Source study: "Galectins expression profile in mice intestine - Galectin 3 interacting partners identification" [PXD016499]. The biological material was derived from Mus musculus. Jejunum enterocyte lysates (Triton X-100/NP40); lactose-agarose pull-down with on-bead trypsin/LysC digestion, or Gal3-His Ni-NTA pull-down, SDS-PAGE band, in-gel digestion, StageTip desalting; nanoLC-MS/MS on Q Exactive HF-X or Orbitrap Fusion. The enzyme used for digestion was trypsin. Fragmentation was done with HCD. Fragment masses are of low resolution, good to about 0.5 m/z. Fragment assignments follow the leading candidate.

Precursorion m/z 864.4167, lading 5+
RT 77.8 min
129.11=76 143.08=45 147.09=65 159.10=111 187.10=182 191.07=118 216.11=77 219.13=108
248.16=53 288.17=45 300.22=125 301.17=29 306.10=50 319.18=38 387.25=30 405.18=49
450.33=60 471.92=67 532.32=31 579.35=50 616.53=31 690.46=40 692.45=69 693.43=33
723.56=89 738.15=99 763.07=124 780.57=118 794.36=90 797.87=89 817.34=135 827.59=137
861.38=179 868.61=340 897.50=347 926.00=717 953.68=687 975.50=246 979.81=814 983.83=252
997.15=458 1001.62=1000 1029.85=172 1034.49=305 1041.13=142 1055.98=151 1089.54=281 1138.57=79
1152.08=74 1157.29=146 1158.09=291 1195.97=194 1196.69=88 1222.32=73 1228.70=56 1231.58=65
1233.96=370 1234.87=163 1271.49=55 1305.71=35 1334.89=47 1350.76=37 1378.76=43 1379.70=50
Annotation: 1233.96 (y34³⁺), 1089.54 (y30³⁺), 983.83 (y27³⁺), 1195.97 (y33³⁺), 187.10 (b2), 1029.85 (b29³⁺), 1157.29 (y32³⁺), 300.22 (b3-H2O), 159.10 (a2), 794.36 (b23³⁺), 723.56 (y20³⁺), 129.11 (y1-H2O), 692.45 (y6), 471.92 (y8²⁺), 147.09 (y1), 1231.58 (y11), 450.33 (y4), 1271.49 (b12), 248.16 (y2), 579.35 (y5), 405.18 (b4), 1378.76 (y12), 319.18 (y3), 693.43 (y6 M+1), 616.53 (y11²⁺), 387.25 (b4-H2O)
Ranked matches:
1) VSMSSQNDGFFAVHLKEGSEAASKGDFLFSSDHLIEMATK (confidence 99%)
Modified residues: none; Calculated mass: 4317.0358 Da; Precursor error: +2.6 ppm; Intensity explained: 27%; Backbone bonds with an ion: 19 of 39; Protein match: Unconventional myosin-Ib (Myo1b, P46735); Organism: Mus musculus; Measured neutral mass: 4317.047 Da